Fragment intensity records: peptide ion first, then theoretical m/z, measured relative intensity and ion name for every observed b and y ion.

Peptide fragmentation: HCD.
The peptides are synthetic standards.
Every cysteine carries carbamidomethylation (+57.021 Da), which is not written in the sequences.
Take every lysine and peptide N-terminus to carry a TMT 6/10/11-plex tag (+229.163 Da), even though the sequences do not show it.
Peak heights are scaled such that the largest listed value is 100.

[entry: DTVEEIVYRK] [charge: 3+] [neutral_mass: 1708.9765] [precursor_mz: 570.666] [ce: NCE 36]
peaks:
345.20   21 = b1
348.22   3 = y3++
376.28   37 = y1
397.76   3 = y4++
446.24   11 = b2
454.30   84 = y5++
518.82   38 = y6++
545.31   22 = b3
583.34   8 = y7++
632.88   12 = y8++
667.86   15 = b9++
674.36   45 = b4
683.40   54 = y9++
695.44   4 = y3
794.51   6 = y4
803.40   100 = b5
916.48   32 = b6
1015.55   14 = b7
1036.64   3 = y6
1165.68   5 = y7
1178.61   2 = b8
$$$$

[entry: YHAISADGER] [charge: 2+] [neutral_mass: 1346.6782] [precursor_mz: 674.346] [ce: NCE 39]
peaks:
175.12   43 = y1
361.18   100 = y3
393.23   32 = b1
530.29   31 = b2
547.25   5 = y5
601.33   28 = b3
634.28   9 = y6
714.41   16 = b4
747.36   14 = y7
801.45   6 = b5
818.40   20 = y8
872.48   5 = b6
955.46   23 = y9
987.51   16 = b7
$$$$

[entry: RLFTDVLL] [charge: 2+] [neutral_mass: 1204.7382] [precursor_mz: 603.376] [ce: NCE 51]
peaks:
132.10   10 = y1
245.19   4 = y2
344.25   34 = y3
374.24   13 = b4++
386.27   26 = b1
431.75   100 = b5++
499.36   5 = b2
646.42   6 = b3
747.47   15 = b4
820.48   3 = y7
862.50   67 = b5
$$$$

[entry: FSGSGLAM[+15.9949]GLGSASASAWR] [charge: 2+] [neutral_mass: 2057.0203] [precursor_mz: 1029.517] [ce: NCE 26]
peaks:
175.12   57 = y1
361.20   20 = y2
377.24   95 = b1
432.24   15 = y3
464.27   54 = b2
519.27   19 = y4
521.29   33 = b3
590.30   23 = y5
608.32   46 = b4
665.35   35 = b5
677.34   36 = y6
748.37   23 = y7
778.43   95 = b6
835.41   13 = y8
849.47   100 = b7
892.43   76 = y9
996.50   39 = b8
1005.51   28 = y10
1053.52   15 = b9
1062.53   75 = y11
1166.61   30 = b10
1209.57   28 = y12
1223.63   13 = b11
1280.61   29 = y13
1381.70   12 = b13
1450.71   14 = y15
1594.76   17 = y17
1681.80   37 = y18
$$$$

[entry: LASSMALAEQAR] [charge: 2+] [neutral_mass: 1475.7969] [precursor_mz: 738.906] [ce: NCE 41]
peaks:
175.12   86 = y1
246.16   11 = y2
343.25   68 = b1
374.21   42 = y3
414.29   31 = b2
501.32   23 = b3
503.26   8 = y4
574.29   13 = y5
588.36   46 = b4
687.38   7 = y6
719.40   59 = b5
758.42   15 = y7
790.43   100 = b6
889.46   13 = y8
903.52   35 = b7
974.55   16 = b8
976.49   13 = y9
1063.52   20 = y10
1103.60   6 = b9
1134.56   40 = y11
$$$$

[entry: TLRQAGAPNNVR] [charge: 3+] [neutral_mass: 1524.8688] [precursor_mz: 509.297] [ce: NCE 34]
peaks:
175.12   59 = y1
274.19   6 = y2
300.17   35 = y5++
300.71   48 = b3++
331.22   5 = b1
335.69   4 = y6++
364.73   11 = b4++
388.23   4 = y3
400.25   6 = b5++
428.76   7 = b6++
444.30   9 = b2
464.28   51 = b7++
502.27   8 = y4
512.81   2 = b8++
569.83   51 = b9++
598.34   4 = y11++
599.33   62 = y5
600.40   3 = b3
626.85   100 = b10++
670.36   8 = y6
676.39   27 = b11++
727.38   25 = y7
798.42   13 = y8
926.48   11 = y9
$$$$

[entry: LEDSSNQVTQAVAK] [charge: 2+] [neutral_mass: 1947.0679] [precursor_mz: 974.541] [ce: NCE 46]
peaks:
343.25   45 = b1
376.28   43 = y1
447.31   41 = y2
472.30   42 = b2
473.30   7 = y7++
546.38   13 = y3
587.32   100 = b3
617.42   12 = y4
674.36   30 = b4
745.48   3 = y5
761.39   22 = b5
846.52   5 = y6
875.43   35 = b6
1003.49   32 = b7
1102.56   6 = b8
1203.61   3 = b9
1331.66   1 = b10
$$$$